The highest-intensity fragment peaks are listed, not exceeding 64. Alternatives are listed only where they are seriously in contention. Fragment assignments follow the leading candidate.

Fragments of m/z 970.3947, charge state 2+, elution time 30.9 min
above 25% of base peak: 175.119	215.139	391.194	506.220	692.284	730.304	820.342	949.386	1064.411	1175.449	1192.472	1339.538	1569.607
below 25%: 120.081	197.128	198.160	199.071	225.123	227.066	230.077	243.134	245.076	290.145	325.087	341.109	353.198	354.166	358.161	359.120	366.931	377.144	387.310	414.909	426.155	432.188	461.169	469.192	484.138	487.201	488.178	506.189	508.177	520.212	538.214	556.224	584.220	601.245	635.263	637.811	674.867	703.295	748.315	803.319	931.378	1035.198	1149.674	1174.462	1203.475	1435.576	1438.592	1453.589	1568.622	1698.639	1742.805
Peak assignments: immonium F at 120.08, y1 at 175.12, a2 at 215.14, b2-H2O at 225.12, int(ED-H2O) at 227.07, int(DN) at 230.08, b2 at 243.13, int(ED) at 245.08, y2 at 290.15, int(EDN-H2O) at 341.11, b3-H2O at 354.17, int(LED) at 358.16, int(EDN) at 359.12, int(DNF) at 377.14, y3 at 391.19, b4-H2O at 469.19, b4 at 487.20, int(EDNF) at 506.19, y4 at 506.22, b5-NH3 at 584.22, b5 at 601.25, y5 at 635.26, y6 at 692.28, b6-H2O at 730.30, b6 at 748.32, y7-NH3 at 803.32, y7 at 820.34, y8-H2O at 931.38, y8 at 949.39, y9 at 1064.41, y10-H2O at 1174.46, y10-NH3 at 1175.45, y10 at 1192.47, y11 at 1339.54, y12-H2O at 1435.58, y12 at 1453.59, y13 at 1568.62
Top candidate: ELEDNFQDEQGEDTDR (prob. 0.99)
Modified residues: none | Chemical formula: C77H114N22O37 | Calculated monoisotopic mass: 1938.7715 Da | Protein: Chaperone protein ClpB (clpB, Q99VB5) | Protein positions: 514-529 | Precursor neutral mass: 1938.775 Da | Order taken from the database: E1-L2

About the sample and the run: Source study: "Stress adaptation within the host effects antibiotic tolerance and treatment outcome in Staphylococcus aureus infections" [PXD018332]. Organism of origin: Staphylococcus aureus. Insoluble protein fraction digested with trypsin by microwave-assisted digestion (60°C, 30 min), dried, dissolved in 0.1% formic acid; nanoAcquity UPLC coupled to Q Exactive, HCD fragmentation. Sample conditions: extract: insoluble protein fraction, trypsin digest. Proteolysis: trypsin. Which instrument? Q Exactive.